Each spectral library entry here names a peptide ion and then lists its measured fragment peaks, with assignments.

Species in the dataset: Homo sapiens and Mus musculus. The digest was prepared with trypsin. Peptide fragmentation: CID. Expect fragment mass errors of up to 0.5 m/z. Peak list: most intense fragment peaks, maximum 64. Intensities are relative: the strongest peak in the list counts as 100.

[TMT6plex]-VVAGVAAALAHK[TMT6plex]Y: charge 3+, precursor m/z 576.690
	230.20 (9)
	248.10 (5)
	328.20 (5)
	329.48 (3)
	338.62 (22) <y(3)++>
	339.63 (5)
	363.83 (41) <b(6)++>
	369.64 (4)
	374.25 (13) <y(4)++>
	376.24 (15)
	399.35 (65) <b(7)++>
	418.00 (4)
	430.74 (9) <y(5)++>
	434.27 (4)
	435.01 (50) <b(8)++>
	466.39 (6) <y(6)++>
	470.36 (3)
	480.02 (6)
	491.19 (12) <b(9)++>
	491.81 (7)
	495.36 (4)
	502.09 (4)
	506.79 (3)
	516.33 (100) <b(12)+++>
	517.32 (5)
	522.27 (12) <y(2)-NH3>
	523.91 (3)
	524.55 (3)
	526.43 (5)
	527.13 (4)
	538.20 (5)
	539.32 (34) <y(2)>
	540.36 (3) <y(2) isotope>
	546.20 (4)
	547.00 (3)
	554.83 (4)
	556.20 (4)
	561.91 (8)
	563.85 (4)
	565.48 (5)
	567.76 (18)
	570.71 (10) <p-H2O+++>
	595.36 (13) <b(11)++>
	595.97 (4)
	626.55 (11)
	655.33 (20) <b(5)>
	676.43 (58) <y(3)>
	677.38 (9) <y(3) isotope>
	682.59 (6)
	686.41 (3)
	700.37 (4) <y(12)++>
	726.42 (15) <b(6)>
	746.38 (6)
	747.42 (38) <y(4)>
	748.34 (7) <y(4) isotope>
	749.81 (3)
	785.69 (11)
	786.64 (3)
	797.45 (12) <b(7)>
	860.45 (10) <y(5)>
	868.41 (29) <b(8)>
	869.71 (6)
	981.52 (8) <b(9)>
	1052.56 (15) <b(10)>
Conf.: 99%

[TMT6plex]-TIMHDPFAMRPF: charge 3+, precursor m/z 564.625
	217.15 (2)
	245.02 (1)
	253.21 (5)
	316.21 (2)
	356.73 (12) <b(4)++>
	378.31 (6)
	384.34 (1)
	405.34 (4)
	413.64 (3)
	414.24 (100) <b(5)++>
	415.02 (6)
	419.30 (1)
	433.26 (37) <y(7)++>
	433.87 (3)
	444.23 (4) <b(2)>
	462.75 (3) <b(6)++>
	473.13 (2)
	477.37 (2)
	490.98 (4) <y(8)++>
	492.41 (1)
	522.21 (4)
	536.35 (5) <b(7)++>
	547.29 (2)
	549.22 (2)
	550.24 (4) <y(4)>
	551.29 (1) <y(4) isotope>
	552.82 (1)
	575.25 (13) <b(3)>
	576.26 (4) <b(3) isotope>
	621.29 (11) <y(5)>
	622.27 (1) <y(5) isotope>
	644.52 (1)
	646.07 (1)
	672.30 (1)
	712.35 (6) <b(4)>
	715.29 (2)
	725.82 (1)
	730.36 (1)
	768.45 (8) <y(6)>
	826.25 (2)
	827.47 (24) <b(5)>
	828.67 (2)
	865.37 (47) <y(7)>
	866.56 (6) <y(7) isotope>
	980.50 (6) <y(8)>
Conf.: 99%

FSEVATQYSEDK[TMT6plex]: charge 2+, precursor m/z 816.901
	316.32 (4)
	346.06 (5) <b(3)-H2O>
	364.22 (7) <b(3)>
	369.32 (3)
	376.34 (12) <y(1)>
	387.11 (2)
	417.21 (2)
	435.24 (5) <a(4)>
	463.32 (11) <b(4)>
	470.35 (3)
	489.09 (5)
	491.30 (24) <y(2)>
	506.23 (6) <a(5)>
	516.21 (5) <b(5)-H2O>
	534.20 (10) <b(5)>
	571.82 (2)
	576.69 (3)
	585.87 (4) <y(8)++>
	599.21 (6)
	616.15 (3)
	617.29 (10) <b(6)-H2O>
	620.29 (22) <y(3)>
	626.27 (5)
	635.39 (16) <b(6)>
	674.26 (5)
	690.74 (3)
	699.81 (7)
	706.38 (4)
	707.37 (66) <y(4)>
	708.49 (4) <y(4) isotope>
	709.31 (5)
	727.37 (2)
	728.42 (5)
	735.37 (2)
	745.26 (24) <b(7)-H2O>
	746.41 (5)
	749.11 (2)
	763.41 (20) <b(7)>
	790.31 (5)
	799.04 (20)
	799.80 (2)
	807.98 (32) <p-H2O++>
	852.52 (3) <y(5)-H2O>
	870.42 (100) <y(5)>
	890.33 (3)
	891.54 (2)
	908.36 (20) <b(8)-H2O>
	909.30 (3) <b(8)-H2O isotope>
	926.43 (19) <b(8)>
	977.41 (3)
	981.44 (11) <y(6)-NH3>
	995.33 (5)
	998.63 (31) <y(6)>
	999.42 (2)
	1013.67 (4) <b(9)>
	1081.65 (3) <y(7)-H2O>
	1098.96 (4)
	1099.71 (64) <y(7)>
	1124.25 (3)
	1142.45 (6) <b(10)>
	1152.99 (4)
	1170.71 (47) <y(8)>
	1257.60 (8) <b(11)>
	1269.80 (5) <y(9)>
Conf.: 99%

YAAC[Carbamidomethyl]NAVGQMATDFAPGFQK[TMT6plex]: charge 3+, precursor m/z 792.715
	376.17 (7) <y(1)>
	402.74 (10)
	403.35 (64) <y(5)++>
	404.48 (3)
	430.29 (3)
	438.49 (6)
	487.09 (3)
	487.99 (3)
	504.36 (18) <y(2)>
	505.25 (3) <y(2) isotope>
	569.80 (3)
	604.23 (4)
	620.13 (3)
	634.29 (3)
	637.34 (5)
	651.40 (11) <y(3) or b(6)>
	656.09 (4) <y(10)++>
	662.10 (4)
	668.24 (5)
	669.47 (4)
	677.28 (10) <b(13)++>
	707.99 (3)
	708.60 (11) <y(4)>
	709.25 (3)
	721.57 (17) <y(11)++>
	733.30 (5) <b(7)-NH3>
	737.00 (15)
	741.63 (5)
	742.38 (7)
	750.51 (37) <b(7) or b(14)++>
	751.51 (26)
	758.84 (4)
	772.34 (10)
	773.44 (4)
	774.18 (3)
	777.18 (5)
	777.94 (6)
	778.76 (5)
	805.44 (100) <y(5)>
	806.42 (18) <y(5) isotope>
	807.15 (3)
	814.16 (7) <y(13)++>
	822.26 (4)
	836.24 (5)
	839.31 (3)
	855.24 (4)
	863.41 (3)
	864.22 (5)
	865.29 (3)
	876.42 (10) <y(6)>
	918.60 (4)
	935.37 (6) <b(9)>
	936.30 (4) <b(9) isotope>
	937.31 (9) <b(18)++>
	1050.17 (3)
	1066.35 (5) <b(10)>
	1137.70 (4)
	1353.52 (6) <b(13)>
	1354.43 (3) <b(13) isotope>
	1500.68 (4) <b(14)>
	1554.83 (4)
	1571.72 (27) <b(15)>
	1572.65 (21) <b(15) isotope>
	1573.66 (6)
Conf.: 99%